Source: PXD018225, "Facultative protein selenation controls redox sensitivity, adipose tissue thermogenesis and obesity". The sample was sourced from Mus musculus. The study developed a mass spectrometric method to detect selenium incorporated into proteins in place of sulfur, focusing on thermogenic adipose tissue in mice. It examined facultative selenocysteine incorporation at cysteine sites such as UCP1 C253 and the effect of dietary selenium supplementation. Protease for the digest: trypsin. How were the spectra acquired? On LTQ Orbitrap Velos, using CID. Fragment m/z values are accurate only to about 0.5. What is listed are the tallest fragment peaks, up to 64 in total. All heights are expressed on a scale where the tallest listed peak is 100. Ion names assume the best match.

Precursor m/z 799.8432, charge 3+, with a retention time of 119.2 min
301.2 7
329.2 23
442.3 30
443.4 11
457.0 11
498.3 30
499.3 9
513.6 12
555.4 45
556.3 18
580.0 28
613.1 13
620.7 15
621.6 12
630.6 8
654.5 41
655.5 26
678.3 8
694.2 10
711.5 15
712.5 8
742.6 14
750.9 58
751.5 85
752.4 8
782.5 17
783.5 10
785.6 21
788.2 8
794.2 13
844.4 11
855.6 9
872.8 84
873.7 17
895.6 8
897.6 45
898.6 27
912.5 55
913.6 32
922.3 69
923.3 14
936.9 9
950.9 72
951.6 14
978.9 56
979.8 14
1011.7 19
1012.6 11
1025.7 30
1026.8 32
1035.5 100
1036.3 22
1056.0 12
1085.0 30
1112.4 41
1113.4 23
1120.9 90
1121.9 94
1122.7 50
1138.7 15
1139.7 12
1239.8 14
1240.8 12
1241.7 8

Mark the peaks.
{"y4": 498.3, "y5 +K[+229.1629]": 855.6, "y6 +G": 912.5, "y7 +L": 1025.7, "y7^2": 513.6, "y8 +L": 1138.7, "y9 +T": 1239.8, "y9^2": 620.7, "y10^2 +F": 694.2, "y11^2 +N": 750.9, "y13^2 +AD": 844.4, "y14^2 +G": 872.8, "y15^2 +V": 922.3, "y16^2 +L": 978.9, "y17^2 +L": 1035.5, "b1 +[+229.1629]-V": 329.2, "b2 +L": 442.3, "b3 +L": 555.4, "b4 +V": 654.5, "b5 +G": 711.5, "b6 +A": 782.5, "b7 +D": 897.6, "b8 +N": 1011.7, "b9^2 +F": 580.0, "b10^2 +T": 630.6, "b14^2": 950.9, "b16^2 +PL": 1056.0, "b17^2 +L": 1112.4, "y6-NH3": 895.6, "a1": 301.2, "y6^2 or y10-H2O^3": 457.0, "precursor-H2O^3": 794.2, "b2 M+1": 443.4, "y4 M+1": 499.3, "b3 M+1": 556.3, "b5 M+1": 712.5, "b6 M+1": 783.5, "b7 M+1": 898.6, "y6 M+1": 913.6, "b8 M+1": 1012.6, "y8 M+1": 1139.7, "y9 M+1": 1240.8}

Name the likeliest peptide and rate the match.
{"[+229.1629]-VLLVGADNFTLLGK[+229.1629]PLLR": "99%"}

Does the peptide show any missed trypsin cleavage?
Count: 0.